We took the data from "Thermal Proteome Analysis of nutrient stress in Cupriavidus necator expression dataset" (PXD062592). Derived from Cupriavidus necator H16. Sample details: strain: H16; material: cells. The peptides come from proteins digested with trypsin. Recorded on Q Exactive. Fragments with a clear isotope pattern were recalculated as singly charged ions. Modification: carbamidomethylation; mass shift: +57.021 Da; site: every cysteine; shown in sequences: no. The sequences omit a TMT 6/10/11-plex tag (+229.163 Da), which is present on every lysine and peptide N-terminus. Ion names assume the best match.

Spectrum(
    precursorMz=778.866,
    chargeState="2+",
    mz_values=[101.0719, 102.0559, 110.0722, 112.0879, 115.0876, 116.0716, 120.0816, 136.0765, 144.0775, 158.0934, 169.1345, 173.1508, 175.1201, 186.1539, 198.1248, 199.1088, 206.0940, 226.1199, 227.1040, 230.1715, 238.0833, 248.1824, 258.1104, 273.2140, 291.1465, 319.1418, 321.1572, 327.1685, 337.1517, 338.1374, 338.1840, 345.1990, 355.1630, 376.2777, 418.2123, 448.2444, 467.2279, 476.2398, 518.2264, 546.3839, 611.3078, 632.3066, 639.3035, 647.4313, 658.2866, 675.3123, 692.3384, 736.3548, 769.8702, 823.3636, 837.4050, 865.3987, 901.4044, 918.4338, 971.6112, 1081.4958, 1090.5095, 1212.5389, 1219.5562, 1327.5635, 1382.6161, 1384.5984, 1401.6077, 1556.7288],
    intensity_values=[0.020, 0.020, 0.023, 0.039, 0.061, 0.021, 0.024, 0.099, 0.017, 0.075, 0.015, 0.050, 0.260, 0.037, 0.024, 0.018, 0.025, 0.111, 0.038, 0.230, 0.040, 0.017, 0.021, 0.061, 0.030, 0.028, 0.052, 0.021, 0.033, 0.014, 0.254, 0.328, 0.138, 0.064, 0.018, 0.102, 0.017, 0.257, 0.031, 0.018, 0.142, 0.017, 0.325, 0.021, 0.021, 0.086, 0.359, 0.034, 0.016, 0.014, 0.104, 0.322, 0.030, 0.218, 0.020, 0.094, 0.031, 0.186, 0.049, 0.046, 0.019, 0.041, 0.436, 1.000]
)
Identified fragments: 175.12 is y1 +R, 338.18 is y2 +Y, 467.23 is y3 +E, 692.34 is y5 +PQ, 918.43 is y7 +PE, 1081.50 is y8 +Y, 1212.54 is y9 +M, 345.20 is b1 +D, 476.24 is b2 +M, 639.30 is b3 +Y, 736.35 is b4 +P, 865.40 is b5 +E, 1090.51 is b7 +PQ, 1219.56 is b8 +E, 1382.62 is b9 +Y, 158.09 is y1-NH3, 321.16 is y2-NH3, 675.31 is y5-NH3, 901.40 is y7-NH3, 448.24 is a2, 611.31 is a3, 837.41 is a5, 769.87 is precursor-H2O++, 1556.73 is precursor, 198.12 is internal PQ-CO, 199.11 is internal PE-CO, 226.12 is internal PQ, 227.10 is internal PE, 258.11 is internal QE, 337.15 is internal EPQ-H2O, 355.16 is internal EPQ, 518.23 is internal PQEY, 101.07 is imm(Q), 102.06 is imm(E), 112.09 is imm(R-NH3), 136.08 is imm(Y), 230.17 is intact tag
Best match: DMYPEPQEYR (99%)
Formula: C66[13C]4H102N15[15N]O22S
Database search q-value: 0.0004
Protein: Pantothenate synthetase (panC, Q0K7I6)
Protein positions: 93-102
Species: Cupriavidus necator
Measured neutral mass: 1555.717 Da
Residues whose order the peaks leave open: P6-Q7